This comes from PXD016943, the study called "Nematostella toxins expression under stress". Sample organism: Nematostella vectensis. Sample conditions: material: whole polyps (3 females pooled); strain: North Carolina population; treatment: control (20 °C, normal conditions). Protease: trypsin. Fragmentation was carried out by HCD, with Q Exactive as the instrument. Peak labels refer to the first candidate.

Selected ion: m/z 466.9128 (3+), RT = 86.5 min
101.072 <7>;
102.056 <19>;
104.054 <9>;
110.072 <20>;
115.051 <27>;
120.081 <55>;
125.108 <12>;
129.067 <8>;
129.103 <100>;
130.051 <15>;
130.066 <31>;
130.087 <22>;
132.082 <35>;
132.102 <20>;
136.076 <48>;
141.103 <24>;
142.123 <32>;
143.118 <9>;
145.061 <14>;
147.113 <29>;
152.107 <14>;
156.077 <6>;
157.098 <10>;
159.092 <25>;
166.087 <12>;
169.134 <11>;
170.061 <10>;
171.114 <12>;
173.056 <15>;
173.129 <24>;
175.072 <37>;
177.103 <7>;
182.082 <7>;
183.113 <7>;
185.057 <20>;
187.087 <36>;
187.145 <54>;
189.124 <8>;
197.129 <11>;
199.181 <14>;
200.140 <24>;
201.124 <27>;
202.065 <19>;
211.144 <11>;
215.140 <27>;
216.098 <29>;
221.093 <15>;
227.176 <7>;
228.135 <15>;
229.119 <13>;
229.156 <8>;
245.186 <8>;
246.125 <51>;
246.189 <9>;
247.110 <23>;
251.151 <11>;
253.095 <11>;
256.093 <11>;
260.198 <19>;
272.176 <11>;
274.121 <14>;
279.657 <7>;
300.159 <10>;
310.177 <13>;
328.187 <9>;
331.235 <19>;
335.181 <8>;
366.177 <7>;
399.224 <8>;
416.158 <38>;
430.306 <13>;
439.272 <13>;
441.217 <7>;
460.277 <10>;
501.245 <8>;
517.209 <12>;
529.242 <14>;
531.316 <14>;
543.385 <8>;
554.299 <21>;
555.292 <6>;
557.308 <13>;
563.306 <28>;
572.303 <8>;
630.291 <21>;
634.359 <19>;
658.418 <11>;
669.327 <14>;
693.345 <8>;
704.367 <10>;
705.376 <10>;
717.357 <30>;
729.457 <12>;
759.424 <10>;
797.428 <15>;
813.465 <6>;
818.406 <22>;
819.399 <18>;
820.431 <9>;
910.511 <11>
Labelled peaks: 104.054 -> immonium M; 129.103 -> y1-H2O; 130.087 -> y1-NH3; 136.076 -> immonium Y; 147.113 -> y1; 159.092 -> immonium W; 246.125 -> a2; 274.121 -> b2; 310.177 -> y2; 441.217 -> y3; 554.299 -> y4; 563.306 -> y9++; 669.327 -> y5; 797.428 -> y6; 910.511 -> y7
Rank 1: SWTNIKDIMYK
How sure: secure, 99%
Chemical formula: C64H99N15O18S; Share of listed intensity explained: 23%; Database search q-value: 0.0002; Organism: Nematostella vectensis; Order not fixed by the main ion series: S1-W2, T3-N4